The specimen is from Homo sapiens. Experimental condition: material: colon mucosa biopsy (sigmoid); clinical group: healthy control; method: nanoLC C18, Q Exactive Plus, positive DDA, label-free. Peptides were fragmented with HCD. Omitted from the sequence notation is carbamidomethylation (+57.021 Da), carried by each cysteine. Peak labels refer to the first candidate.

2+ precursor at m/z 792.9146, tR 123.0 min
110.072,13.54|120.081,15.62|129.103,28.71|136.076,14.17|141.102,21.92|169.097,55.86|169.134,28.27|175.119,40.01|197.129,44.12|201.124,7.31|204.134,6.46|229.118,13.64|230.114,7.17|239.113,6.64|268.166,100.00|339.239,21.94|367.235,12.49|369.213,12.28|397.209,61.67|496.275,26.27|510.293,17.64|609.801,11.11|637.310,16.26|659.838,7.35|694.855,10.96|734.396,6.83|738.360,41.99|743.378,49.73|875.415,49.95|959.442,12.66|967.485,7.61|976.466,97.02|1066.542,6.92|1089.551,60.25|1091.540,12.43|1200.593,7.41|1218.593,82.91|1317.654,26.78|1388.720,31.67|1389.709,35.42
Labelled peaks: y1 at 175.119; y4 at 637.310; y5 at 738.360; y6 at 875.415; y7 at 976.466; y8 at 1089.551; y9 at 1218.593; y9^2+ at 609.801; y10 at 1317.654; y11^2+ at 694.855; y12^2+ at 743.378; b2 at 197.129; b3 at 268.166; b4 at 367.235; b5 at 496.275; y7-NH3 at 959.442; y9-H2O at 1200.593; a2 at 169.134; a4 at 339.239; PA-CO internal at 141.102; PA internal at 169.097; VE-CO internal at 201.124; VE internal at 229.118; TH internal at 239.113; PAVE internal at 397.209; PAVEI internal at 510.293; immonium H at 110.072; immonium F at 120.081
Call: VPAVEITHTFWER (near certain, 99%)
Modified residues: none; Theoretical neutral mass: 1583.8096 Da; Error: +3.2 ppm; Neutral mass: 1583.815 Da